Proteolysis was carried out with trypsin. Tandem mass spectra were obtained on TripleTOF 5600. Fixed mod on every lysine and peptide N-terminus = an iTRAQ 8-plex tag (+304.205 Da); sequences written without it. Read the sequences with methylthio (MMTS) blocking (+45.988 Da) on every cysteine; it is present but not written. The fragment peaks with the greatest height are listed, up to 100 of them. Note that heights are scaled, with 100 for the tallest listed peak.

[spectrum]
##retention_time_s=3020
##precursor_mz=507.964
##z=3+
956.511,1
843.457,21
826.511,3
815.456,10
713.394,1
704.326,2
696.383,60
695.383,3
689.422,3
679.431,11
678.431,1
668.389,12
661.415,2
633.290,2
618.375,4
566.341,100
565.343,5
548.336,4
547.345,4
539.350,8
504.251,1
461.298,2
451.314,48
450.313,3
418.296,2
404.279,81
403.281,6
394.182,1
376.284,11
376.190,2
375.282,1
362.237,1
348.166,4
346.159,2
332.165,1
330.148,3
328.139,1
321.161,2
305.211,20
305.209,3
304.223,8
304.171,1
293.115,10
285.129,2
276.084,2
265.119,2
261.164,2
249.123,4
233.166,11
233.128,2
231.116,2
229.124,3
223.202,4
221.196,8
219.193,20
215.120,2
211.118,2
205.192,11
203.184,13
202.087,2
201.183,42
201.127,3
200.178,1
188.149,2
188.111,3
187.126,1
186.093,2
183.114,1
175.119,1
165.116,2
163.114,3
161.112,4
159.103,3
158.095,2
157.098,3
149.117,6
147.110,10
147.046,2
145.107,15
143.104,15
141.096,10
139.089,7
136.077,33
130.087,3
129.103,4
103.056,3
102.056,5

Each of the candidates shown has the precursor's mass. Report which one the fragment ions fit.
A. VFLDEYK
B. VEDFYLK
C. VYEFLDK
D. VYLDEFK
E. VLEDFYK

Answer: C

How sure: 98%
Assigned peaks: 136.077 Imm-Y, 305.211 tag ion, 376.284 a(1), 404.279 b(1), 451.314 y(1), 539.350 a(2), 548.336 y(2)-H2O, 566.341 y(2), 661.415 y(3)-H2O, 668.389 a(3), 679.431 y(3), 696.383 b(3), 815.456 a(4), 826.511 y(4), 843.457 b(4)